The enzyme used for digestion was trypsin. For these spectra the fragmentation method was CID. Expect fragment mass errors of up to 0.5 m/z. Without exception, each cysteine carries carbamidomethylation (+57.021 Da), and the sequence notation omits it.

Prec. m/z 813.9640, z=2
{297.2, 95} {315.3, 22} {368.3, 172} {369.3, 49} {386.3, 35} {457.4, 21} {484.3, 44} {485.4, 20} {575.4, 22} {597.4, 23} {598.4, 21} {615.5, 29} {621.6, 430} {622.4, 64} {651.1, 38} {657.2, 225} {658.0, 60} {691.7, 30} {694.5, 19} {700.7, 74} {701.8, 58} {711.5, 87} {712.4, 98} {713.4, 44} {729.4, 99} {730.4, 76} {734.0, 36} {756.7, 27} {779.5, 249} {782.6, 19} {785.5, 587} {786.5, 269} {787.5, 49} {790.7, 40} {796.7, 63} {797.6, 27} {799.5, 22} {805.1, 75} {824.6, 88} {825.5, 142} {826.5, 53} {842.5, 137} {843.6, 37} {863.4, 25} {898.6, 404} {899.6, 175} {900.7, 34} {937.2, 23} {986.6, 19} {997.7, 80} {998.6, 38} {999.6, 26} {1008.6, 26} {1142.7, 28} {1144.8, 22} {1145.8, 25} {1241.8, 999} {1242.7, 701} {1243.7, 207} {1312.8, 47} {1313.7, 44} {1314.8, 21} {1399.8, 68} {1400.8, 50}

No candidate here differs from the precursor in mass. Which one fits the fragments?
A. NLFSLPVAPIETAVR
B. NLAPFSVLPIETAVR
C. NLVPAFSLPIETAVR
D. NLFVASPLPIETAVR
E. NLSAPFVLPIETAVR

E. Matched b and y ions: 6 for A, 9 for B, 9 for C, 8 for D and 16 for E.

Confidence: 99%
Fragment assignments: 297.2 -> b3-H2O; 315.3 -> b3; 368.3 -> b4-H2O; 386.3 -> b4; 575.4 -> y5; 621.6 -> y11^2+; 657.2 -> y12^2+; 711.5 -> b7-H2O; 712.4 -> b7-NH3; 713.4 -> b7-NH3 isotope; 729.4 -> b7; 785.5 -> y7; 786.5 -> y7 isotope; 805.1 -> precursor-H2O^2+; 824.6 -> b8-H2O; 825.5 -> b8-NH3; 826.5 -> b8-NH3 isotope; 842.5 -> b8; 843.6 -> b8 isotope; 898.6 -> y8; 899.6 -> y8 isotope; 997.7 -> y9; 998.6 -> y9 isotope; 1144.8 -> y10; 1241.8 -> y11; 1242.7 -> y11 isotope; 1312.8 -> y12; 1313.7 -> y12 isotope; 1399.8 -> y13; 1400.8 -> y13 isotope